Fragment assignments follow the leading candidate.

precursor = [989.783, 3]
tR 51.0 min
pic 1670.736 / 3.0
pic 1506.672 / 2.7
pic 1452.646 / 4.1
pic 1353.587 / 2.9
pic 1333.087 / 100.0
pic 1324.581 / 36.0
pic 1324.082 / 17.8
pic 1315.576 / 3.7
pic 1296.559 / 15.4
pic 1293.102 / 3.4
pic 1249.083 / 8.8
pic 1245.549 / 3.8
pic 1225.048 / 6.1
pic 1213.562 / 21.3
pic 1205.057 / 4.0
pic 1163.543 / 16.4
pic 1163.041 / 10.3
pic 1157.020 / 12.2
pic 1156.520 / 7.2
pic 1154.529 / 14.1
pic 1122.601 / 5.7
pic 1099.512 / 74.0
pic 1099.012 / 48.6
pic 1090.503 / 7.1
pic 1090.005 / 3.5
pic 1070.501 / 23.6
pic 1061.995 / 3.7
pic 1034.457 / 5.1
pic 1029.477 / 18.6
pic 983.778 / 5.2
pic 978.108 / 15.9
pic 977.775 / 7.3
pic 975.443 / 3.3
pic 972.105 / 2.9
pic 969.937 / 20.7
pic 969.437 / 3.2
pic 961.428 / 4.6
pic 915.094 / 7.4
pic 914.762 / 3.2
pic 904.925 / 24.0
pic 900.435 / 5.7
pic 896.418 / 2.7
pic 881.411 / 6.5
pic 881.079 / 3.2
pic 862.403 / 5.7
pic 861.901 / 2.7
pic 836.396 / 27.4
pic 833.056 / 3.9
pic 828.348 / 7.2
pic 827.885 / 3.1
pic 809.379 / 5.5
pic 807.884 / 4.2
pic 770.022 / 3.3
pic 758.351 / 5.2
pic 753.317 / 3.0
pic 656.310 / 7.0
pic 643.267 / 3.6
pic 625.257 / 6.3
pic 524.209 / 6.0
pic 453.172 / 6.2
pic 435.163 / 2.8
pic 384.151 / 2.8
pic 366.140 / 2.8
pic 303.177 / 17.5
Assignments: y2 +QR at 303.18, y5 +HTD at 656.31, y7 +ML at 900.44, y8 +E at 1029.48, y10 +TD at 1245.55, y12++ +NR at 758.35, y13++ +V at 807.88, y14++ +G at 836.40, y15++ +H at 904.93, y18++ +PAY at 1070.50, y19++ +G at 1099.01, y20++ +Q at 1163.04, y21++ +T at 1213.56, y22++ +A at 1249.08, y24+++ +GS at 881.08, y25+++ +T at 914.76, b4 at 384.15, b7 +SAT at 643.27, b9 +QG at 828.35, b13 at 1296.56, b14 +G at 1353.59, b15 +V at 1452.65, b17++ +NR at 861.90, b19++ +TD at 969.94, b20++ +E at 1034.46, b22++ +ML at 1156.52, b23++ +H at 1225.05, b25++ +TD at 1333.09, y14-NH3++ at 827.89, y15-NH3++ at 896.42, y18-NH3++ at 1062.00, y19-H2O++ at 1090.01, y19-NH3++ at 1090.50, y20-NH3++ at 1154.53, y21-NH3++ at 1205.06, b4-H2O at 366.14, b5-H2O at 453.17, b6-H2O at 524.21, b7-H2O at 625.26, b8-H2O at 753.32, b19-NH3++ at 961.43, b25-H2O++ at 1324.08, b25-NH3++ at 1324.58, parent-H2O+++ at 983.78, y24+++ 13C at 881.41, y25+++ 13C at 915.09, y19++ 13C at 1099.51, b22++ 13C at 1157.02, y20++ 13C at 1163.54
Ranked matches:
1) [-17.0265]-QNTGSATQGPAYHGVNRTDEMLHTDQR (almost certain)
Molecular formula: C121H187N41O45S
Monoisotopic mass: 2966.3325 Da
Protein: AT-rich interactive domain-containing protein 1A (Arid1a, A2BH40)
Protein positions: 1513-1539
Taxon: Mus musculus
Observed mass: 2966.327 Da
Stretches of unproven order: Q1-N2, P10-Y12, N16-R17, T18-D19, M21-L22, T24-D25, Q26-R27

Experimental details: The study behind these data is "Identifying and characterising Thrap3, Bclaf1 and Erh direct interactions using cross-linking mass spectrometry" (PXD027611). Organism of origin: Mus musculus. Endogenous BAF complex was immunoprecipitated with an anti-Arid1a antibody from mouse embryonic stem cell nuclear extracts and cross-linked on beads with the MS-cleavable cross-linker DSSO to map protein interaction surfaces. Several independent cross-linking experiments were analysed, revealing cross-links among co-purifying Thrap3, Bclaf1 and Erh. Sample conditions: strain: mouse embryonic stem cells; material: nuclear extract; treatment: DSSO cross-linking; extract: anti-ARID1A immunoprecipitation, high-pH reversed-phase fractionated. Enzymatic digestion was performed using trypsin. Mass spectrometer Orbitrap Fusion Lumos, fragmentation CID.